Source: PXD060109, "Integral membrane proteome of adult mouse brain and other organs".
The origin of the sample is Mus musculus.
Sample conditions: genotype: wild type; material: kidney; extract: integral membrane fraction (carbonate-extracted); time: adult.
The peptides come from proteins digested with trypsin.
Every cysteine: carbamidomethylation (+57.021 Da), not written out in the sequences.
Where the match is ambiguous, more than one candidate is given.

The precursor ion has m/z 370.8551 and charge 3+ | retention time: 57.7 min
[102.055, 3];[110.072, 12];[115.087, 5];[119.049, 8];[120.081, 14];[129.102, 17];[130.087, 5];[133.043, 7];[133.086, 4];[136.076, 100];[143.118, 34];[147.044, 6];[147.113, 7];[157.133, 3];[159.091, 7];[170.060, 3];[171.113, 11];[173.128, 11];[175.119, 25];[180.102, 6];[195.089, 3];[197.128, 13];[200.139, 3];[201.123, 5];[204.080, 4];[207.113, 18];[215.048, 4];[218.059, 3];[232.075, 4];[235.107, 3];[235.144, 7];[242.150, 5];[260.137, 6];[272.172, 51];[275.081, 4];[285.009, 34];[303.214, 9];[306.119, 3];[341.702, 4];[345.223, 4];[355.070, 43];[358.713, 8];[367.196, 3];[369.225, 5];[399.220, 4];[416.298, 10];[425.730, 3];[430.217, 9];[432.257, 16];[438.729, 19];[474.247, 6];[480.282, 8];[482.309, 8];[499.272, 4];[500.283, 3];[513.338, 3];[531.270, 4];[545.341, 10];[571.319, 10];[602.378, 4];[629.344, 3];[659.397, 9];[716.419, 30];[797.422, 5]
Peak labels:
175.119: y1
303.214: y2
416.298: y3
602.378: y4
659.397: y5
716.419: y6
358.713: y6^2+
438.729: y7^2+
474.247: y8^2+
235.107: b2
200.139: y3-NH3^2+
430.217: y7-NH3^2+
207.113: a2
275.081: int. CGG
133.043: imm(C(cam))
136.076: imm(Y)
159.091: imm(W)
First choice: YACGGWLKR
Assignment confidence: confident, 99%
Modified residues: only the fixed ones
Mass error: -0.5 ppm
Intensity explained: 38%
Bonds covered: 8 of 8
Protein match: Neprilysin (Mme, Q61391)
Position in protein: 86-94
Organism: Mus musculus
Order taken from the database: none